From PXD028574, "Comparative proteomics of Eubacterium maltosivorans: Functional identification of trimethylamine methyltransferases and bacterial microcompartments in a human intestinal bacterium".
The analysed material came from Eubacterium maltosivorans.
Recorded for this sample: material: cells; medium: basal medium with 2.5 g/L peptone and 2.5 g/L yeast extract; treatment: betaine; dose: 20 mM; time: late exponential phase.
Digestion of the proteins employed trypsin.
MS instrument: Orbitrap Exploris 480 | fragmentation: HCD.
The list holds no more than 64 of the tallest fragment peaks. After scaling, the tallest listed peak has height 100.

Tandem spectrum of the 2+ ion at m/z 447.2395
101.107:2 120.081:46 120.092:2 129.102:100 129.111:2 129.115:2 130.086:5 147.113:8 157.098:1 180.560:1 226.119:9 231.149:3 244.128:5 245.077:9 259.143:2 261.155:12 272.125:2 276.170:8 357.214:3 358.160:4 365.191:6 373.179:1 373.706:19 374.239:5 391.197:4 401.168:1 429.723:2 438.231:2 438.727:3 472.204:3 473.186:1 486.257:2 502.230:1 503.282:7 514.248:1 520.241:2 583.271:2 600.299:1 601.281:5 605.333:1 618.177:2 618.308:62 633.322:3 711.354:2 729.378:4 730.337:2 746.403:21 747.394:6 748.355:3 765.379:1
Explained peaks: 147.113 [y(1)+] | 261.155 [y(2)+] | 374.239 [y(3)+] | 503.282 [y(4)+] | 618.308 [y(5)+] | 746.403 [y(6)+] | 373.706 [y(6)++] | 276.170 [b(2)+] | 391.197 [b(3)+] | 520.241 [b(4)+] | 633.322 [b(5)+] | 129.102 [y(1)-H2O+] | 130.086 [y(1)-NH3+] | 244.128 [y(2)-NH3+] | 357.214 [y(3)-NH3+] | 486.257 [y(4)-NH3+] | 600.299 [y(5)-H2O+] | 601.281 [y(5)-NH3+] | 729.378 [y(6)-NH3+] | 365.191 [y(6)-NH3++] | 259.143 [b(2)-NH3+] | 502.230 [b(4)-H2O+] | 730.337 [b(6)-NH3+] | 438.231 [precursor-H2O++] | 438.727 [precursor-NH3++] | 245.077 [int DE] | 358.160 [int DEL] | 472.204 [int DELN] | 101.107 [Imm-K] | 120.081 [Imm-F]
Peptide call: FKDELNK
Est. probability: 99%
Modified residues: none
Molecular formula: C40H64N10O13
Precursor error: -1.1 ppm
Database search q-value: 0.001
Protein: HU family DNA-binding protein (CPZ25_009200, A0A4P9C9X5)
Position in protein: 85-91
Organism: Eubacterium maltosivorans